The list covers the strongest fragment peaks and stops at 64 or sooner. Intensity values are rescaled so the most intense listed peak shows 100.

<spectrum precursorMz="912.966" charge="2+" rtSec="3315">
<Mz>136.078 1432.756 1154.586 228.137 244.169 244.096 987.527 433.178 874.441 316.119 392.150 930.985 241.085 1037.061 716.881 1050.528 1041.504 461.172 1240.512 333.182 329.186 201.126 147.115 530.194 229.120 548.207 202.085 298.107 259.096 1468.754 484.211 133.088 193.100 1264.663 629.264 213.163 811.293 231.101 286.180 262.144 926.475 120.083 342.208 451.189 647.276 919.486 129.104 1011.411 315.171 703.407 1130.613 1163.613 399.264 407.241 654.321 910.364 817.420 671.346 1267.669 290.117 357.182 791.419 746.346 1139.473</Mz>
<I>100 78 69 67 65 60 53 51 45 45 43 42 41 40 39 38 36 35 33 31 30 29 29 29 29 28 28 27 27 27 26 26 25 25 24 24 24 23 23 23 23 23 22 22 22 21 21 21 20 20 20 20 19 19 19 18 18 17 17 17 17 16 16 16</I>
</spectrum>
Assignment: GADISNILDFEKDYPK [secure, 99%]
PTMs: none
Molecular formula: C82H125N19O28
Backbone bonds with an ion: 8 of 15
Protein: ATP-dependent DNA helicase (pcrA, A0A2X0S2N2)
Species: Brochothrix thermosphacta
Observed mass: 1823.917 Da
Order not shown by the fragments: G1-D3, S5-N6, F10-Y14
Annotated peaks:
* 120.083 = F immonium
* 129.104 = y1-H2O
* 136.078 = Y immonium
* 147.115 = y1
* 244.096 = b3
* 244.169 = y2
* 315.171 = int ISN
* 329.186 = a4
* 342.208 = int ILD
* 357.182 = b4
* 392.150 = int DFE
* 654.321 = b7-NH3
* 671.346 = b7
* 791.419 = y13²⁺
* 926.475 = y7
* 1041.504 = y8
* 1154.586 = y9
* 1267.669 = y10
* 1468.754 = y12
Apparently also in the isolation window: EEGYSVVLINSNPATIMTDKEIADK/3 at m/z 913.14, with b2 259.096, y2 262.144, b3 316.119, y3 333.182, y6 703.407, y8 919.486, y9 1050.528, y10 1163.613, y11 1264.663, y13 1432.756

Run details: Recorded for this sample: material: bacterial cells; medium: meat simulation medium; time: exponential growth phase. The peptides come from proteins digested with trypsin. Run on Q Exactive HF-X, fragmented with HCD.